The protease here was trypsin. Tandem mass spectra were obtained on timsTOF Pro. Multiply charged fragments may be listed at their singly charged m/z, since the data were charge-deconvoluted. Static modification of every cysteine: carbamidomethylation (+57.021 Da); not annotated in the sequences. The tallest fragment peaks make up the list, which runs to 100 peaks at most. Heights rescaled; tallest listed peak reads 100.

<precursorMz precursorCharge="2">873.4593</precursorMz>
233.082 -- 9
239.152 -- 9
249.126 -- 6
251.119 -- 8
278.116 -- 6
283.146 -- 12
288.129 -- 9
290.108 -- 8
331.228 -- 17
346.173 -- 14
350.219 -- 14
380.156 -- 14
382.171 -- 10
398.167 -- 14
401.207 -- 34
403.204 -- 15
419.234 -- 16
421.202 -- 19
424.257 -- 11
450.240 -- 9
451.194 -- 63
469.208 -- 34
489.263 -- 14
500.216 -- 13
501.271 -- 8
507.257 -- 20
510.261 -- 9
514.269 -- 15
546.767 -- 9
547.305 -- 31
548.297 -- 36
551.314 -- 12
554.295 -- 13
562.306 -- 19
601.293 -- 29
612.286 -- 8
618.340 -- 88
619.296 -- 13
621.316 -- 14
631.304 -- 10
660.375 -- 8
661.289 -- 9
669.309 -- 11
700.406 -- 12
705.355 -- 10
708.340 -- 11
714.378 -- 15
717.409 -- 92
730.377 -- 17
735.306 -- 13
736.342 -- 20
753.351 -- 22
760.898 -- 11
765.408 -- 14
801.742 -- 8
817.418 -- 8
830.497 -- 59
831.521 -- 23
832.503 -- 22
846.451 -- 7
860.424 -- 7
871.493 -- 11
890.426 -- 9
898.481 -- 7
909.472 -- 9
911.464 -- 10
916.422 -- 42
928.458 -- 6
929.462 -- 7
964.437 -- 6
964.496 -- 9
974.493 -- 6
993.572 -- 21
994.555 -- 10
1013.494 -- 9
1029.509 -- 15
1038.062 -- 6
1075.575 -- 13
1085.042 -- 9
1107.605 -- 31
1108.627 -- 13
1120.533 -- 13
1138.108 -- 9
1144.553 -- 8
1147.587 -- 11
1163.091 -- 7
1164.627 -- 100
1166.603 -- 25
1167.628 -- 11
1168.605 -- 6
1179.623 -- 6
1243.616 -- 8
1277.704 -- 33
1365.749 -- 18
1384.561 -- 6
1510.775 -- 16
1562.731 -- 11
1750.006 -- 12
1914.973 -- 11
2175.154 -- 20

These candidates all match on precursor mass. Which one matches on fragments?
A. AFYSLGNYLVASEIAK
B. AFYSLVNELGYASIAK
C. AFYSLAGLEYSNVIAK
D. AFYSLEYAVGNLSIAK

The answer is A, AFYSLGNYLVASEIAK. Matches (b and y ions) = 15 for A, 5 for B, 6 for C and 5 for D.

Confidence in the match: 99%
Peak annotations:
y3 331.228
y5 547.305
y6 618.340
y7 717.409
y8 830.497
y9 993.572
y10 1107.605
y10(2+) 554.295
y11 1164.627
y12 1277.704
b3 382.171
b4 469.208
b7 753.351
b8 916.422
b9 1029.509
y11-17 1147.587
b4-18 451.194
b7-17 736.342
b14-18 1510.775
int(FYS-18) 380.156
int(FYS) 398.167